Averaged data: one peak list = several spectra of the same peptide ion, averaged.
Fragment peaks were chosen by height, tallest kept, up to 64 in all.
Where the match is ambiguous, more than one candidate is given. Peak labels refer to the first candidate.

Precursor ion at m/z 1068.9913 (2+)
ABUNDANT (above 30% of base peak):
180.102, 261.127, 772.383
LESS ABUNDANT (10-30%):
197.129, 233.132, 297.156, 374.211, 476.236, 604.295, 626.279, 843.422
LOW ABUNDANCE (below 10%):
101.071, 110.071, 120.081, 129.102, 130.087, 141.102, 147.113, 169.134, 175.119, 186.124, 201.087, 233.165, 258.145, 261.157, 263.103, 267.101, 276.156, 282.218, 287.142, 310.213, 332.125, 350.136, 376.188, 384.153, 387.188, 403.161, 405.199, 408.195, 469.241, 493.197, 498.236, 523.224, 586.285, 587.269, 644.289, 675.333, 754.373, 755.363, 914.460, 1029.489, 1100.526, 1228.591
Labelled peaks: 101.07 -> imm. Q, 120.08 -> imm. F, 129.10 -> y1-H2O, 130.09 -> y1-NH3, 147.11 -> y1, 197.13 -> b2-CH4SO, 201.09 -> int(AE), 233.13 -> a2, 233.17 -> int(IF-CO), 258.15 -> y2-H2O, 261.13 -> b2, 261.16 -> int(IF), 263.10 -> int(FD), 276.16 -> y2, 297.16 -> int(PAQ), 310.21 -> b3-CH4SO, 332.13 -> int(FDS-H2O), 350.14 -> int(FDS), 374.21 -> b3, 376.19 -> int(IFD), 387.19 -> y3-H2O, 405.20 -> y3, 408.20 -> int(M[+15.9949]IF), 476.24 -> y4, 523.22 -> int(M[+15.9949]IFD), 586.29 -> y12++, 587.27 -> y5-NH3, 604.30 -> y5, 626.28 -> int(PAQAEE), 675.33 -> y6, 754.37 -> y7-H2O, 755.36 -> y7-NH3, 772.38 -> y7, 843.42 -> y8, 914.46 -> y9, 1029.49 -> y10, 1100.53 -> y11, 1228.59 -> y13
Possible sequences:
  IM[+15.9949]IFDSADGAADAAPAQAEEK: 0.99
Formula: C90H141N23O35S
Share of listed intensity explained: 76%
Bonds covered: 15 of 20
Species: Escherichia coli
Residues whose order the peaks leave open: I1-M2, F4-D8

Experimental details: Organism(s): Escherichia coli. Method used for fragmentation: HCD.